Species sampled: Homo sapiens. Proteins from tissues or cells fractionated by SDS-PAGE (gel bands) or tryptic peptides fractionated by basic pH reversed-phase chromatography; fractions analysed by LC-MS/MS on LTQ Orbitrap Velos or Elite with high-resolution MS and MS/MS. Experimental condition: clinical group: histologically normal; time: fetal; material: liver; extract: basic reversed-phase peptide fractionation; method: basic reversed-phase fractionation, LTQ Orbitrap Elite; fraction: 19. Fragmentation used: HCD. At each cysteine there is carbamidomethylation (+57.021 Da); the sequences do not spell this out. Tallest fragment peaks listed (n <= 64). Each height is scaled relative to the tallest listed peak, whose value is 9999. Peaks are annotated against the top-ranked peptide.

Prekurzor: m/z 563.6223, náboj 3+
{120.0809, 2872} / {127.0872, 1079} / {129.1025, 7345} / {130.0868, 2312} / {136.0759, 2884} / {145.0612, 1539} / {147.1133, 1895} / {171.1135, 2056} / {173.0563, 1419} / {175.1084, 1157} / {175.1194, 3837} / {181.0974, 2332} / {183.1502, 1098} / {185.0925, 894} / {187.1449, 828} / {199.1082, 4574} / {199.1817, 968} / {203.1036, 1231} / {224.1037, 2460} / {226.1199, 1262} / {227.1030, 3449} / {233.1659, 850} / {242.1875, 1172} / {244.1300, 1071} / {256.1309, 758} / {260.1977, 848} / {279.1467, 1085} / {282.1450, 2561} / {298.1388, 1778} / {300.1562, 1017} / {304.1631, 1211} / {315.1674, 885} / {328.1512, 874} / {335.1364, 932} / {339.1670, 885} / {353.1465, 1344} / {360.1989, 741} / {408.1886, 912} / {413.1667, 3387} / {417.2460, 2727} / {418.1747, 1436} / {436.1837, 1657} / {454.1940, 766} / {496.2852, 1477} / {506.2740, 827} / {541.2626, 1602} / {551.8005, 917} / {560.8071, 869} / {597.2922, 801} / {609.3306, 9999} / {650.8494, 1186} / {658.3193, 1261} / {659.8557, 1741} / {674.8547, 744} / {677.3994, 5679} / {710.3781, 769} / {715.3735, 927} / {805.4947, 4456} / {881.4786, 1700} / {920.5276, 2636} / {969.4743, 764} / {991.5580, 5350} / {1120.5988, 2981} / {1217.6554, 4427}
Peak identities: y10 2+ = 609.3306; y5 = 677.3994; y8 = 991.5580; internal PT = 199.1082; y6 = 805.4947; y10 = 1217.6554; y1 = 175.1194; internal PE = 227.1030; internal PEAD = 413.1667; y9 = 1120.5988; imm(F) = 120.0809; y3 = 417.2460; y7 = 920.5276; internal PTT-H2O = 282.1450; internal PT-H2O = 181.0974; internal PT-CO = 171.1135; internal PEA = 298.1388; y11 2+ = 659.8557; internal PEADK = 541.2626; a2 = 145.0612; y8 2+ = 496.2852; b2 = 173.0563; b4-H2O = 353.1465; internal TT = 203.1036; y2 = 304.1631; y11-H2O 2+ = 650.8494; internal KI = 242.1875; internal TT-CO = 175.1084; internal DK = 244.1300; internal PTT = 300.1562; y9-H2O 2+ = 551.8005; internal TT-H2O = 185.0925; internal ADK = 315.1674; internal TPE = 328.1512; y9 2+ = 560.8071; y13 3+ = 506.2740; internal PTTPEA = 597.2922; y12 2+ = 710.3781; b5-H2O = 454.1940; internal GPT = 256.1309
Interpretation: N(deam)GPTTPEADKIFLER
How sure: 99%
Modified residues: deamidation on N1; Explained intensity: 71%; Bonds covered: 12 of 14; Stretches of unproven order: N1-G2, I11-F12